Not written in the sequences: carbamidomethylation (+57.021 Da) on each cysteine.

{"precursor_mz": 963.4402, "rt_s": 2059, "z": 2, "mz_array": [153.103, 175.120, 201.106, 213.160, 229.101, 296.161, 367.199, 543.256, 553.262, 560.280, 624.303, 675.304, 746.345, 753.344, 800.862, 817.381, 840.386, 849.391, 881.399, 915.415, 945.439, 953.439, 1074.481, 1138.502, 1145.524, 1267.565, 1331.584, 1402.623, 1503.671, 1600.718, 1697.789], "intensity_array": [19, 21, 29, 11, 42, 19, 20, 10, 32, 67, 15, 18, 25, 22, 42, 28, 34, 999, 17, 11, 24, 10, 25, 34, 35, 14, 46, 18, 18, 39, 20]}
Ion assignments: 175.120 y1, 560.280 y4, 675.304 y5, 746.345 y6, 817.381 y7, 945.439 y8, 1074.481 y9, 1145.524 y10, 1331.584 y12, 1402.623 y13, 1503.671 y14, 1600.718 y15, 800.862 y15++, 1697.789 y16, 849.391 y16++, 229.101 b2, 543.256 y4-NH3, 840.386 y16-H2O++, 201.106 a2, 296.161 int PPT, 367.199 int PPTA, 553.262 int PPTAGE
Ranked matches: {"PMPPTAGEAEQAADQQER": "firm, 99%"}
Modified residues: none; Theoretical neutral mass: 1924.8585 Da; Mass error: +3.8 ppm; Matched intensity: 91%; Source protein: Hsp70-binding protein 1 (HSPBP1, Q9NZL4); Species: Homo sapiens; Measured neutral mass: 1924.866 Da

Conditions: Source organism: Homo sapiens. Dissociation method: HCD.